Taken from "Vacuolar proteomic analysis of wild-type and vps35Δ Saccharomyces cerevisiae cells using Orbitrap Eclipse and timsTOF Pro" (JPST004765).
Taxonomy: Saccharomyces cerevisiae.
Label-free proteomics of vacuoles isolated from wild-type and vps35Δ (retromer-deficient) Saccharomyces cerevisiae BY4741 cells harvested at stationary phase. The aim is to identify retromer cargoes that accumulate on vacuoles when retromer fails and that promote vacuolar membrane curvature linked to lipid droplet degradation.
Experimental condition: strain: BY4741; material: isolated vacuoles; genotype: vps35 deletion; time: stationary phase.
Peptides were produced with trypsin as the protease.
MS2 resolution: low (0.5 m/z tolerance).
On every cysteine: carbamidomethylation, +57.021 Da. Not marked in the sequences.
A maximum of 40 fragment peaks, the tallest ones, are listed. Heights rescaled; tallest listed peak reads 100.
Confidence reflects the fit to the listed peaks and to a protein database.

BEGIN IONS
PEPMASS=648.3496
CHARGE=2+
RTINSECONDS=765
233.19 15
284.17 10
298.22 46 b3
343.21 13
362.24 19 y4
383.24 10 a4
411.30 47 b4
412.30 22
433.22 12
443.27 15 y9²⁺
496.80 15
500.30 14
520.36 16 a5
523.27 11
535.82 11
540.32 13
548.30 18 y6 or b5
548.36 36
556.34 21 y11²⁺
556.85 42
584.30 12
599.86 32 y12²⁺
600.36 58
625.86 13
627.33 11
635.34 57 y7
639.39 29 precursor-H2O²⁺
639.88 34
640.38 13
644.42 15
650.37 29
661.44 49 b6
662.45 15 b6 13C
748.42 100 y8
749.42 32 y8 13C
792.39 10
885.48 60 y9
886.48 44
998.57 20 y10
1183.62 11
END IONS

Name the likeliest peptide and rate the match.
PSILHLSGEGSAK
Confidence: 99%

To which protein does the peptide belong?
Tricalbin-1 (TCB1, Q12466), residues 955 to 967.

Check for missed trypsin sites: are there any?
Missed cleavages: none.